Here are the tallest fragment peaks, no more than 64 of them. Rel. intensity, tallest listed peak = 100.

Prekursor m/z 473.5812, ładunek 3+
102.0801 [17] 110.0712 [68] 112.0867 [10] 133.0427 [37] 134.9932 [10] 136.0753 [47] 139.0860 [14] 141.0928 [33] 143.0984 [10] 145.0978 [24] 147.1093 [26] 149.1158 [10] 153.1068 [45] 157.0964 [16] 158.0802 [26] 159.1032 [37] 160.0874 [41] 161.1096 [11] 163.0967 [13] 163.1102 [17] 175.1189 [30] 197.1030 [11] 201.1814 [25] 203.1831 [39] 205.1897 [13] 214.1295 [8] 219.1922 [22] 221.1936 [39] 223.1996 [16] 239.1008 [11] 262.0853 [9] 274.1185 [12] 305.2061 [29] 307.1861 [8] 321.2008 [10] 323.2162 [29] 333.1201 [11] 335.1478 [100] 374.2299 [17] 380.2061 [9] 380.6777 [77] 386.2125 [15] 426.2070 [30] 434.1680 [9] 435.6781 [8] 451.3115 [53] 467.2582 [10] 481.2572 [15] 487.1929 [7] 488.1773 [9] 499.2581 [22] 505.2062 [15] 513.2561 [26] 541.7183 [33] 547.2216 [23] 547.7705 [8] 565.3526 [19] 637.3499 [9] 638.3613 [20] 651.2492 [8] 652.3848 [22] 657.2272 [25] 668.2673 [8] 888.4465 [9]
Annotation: 451.3115 [y1] | 565.3526 [y2] | 652.3848 [y3] | 434.1680 [b4] | 505.2062 [b5] | 668.2673 [b6] | 487.1929 [b5-H2O] | 488.1773 [b5-NH3] | 651.2492 [b6-NH3] | 145.0978 [a2] | 136.0753 [imm Y]
Putative peptide: TANM[+15.9949]AYVSNK[+304.2054] (80%)
Precursor neutral mass: 1417.722 Da

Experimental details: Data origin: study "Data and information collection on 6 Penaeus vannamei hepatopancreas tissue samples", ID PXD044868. The sample was obtained from Penaeus vannamei. Conditions of this sample: material: hepatopancreas; treatment: white spot syndrome virus infection; time: 12 h post infection. Proteolytic enzyme: trypsin. MS instrument: Q Exactive HF.